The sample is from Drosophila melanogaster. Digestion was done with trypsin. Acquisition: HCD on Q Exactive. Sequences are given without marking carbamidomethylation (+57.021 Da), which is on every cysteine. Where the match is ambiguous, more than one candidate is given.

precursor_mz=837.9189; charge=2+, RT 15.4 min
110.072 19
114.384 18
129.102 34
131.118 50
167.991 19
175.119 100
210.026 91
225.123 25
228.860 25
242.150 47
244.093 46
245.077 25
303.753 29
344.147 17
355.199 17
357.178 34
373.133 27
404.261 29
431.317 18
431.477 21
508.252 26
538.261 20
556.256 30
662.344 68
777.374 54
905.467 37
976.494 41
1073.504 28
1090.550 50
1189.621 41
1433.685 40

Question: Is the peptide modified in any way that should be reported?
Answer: No modifications to list.

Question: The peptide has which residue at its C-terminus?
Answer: Arginine, symbol R.

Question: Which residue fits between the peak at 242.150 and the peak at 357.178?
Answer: The two peaks differ by 115.028; this matches aspartate (D), residue mass 115.027.

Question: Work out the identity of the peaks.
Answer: 175.119 y1, 404.261 y3, 662.344 y5, 777.374 y6, 905.467 y7, 1090.550 y9, 1189.621 y10, 1433.685 y12, 242.150 b2, 357.178 b3, 225.123 b2-NH3, 244.093 internal QD, 245.077 internal DE, 344.147 internal DEV, 373.133 internal QDE

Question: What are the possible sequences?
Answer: IQDEVNAKDEETKR - almost certain, 99%

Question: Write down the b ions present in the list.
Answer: b2 and b3.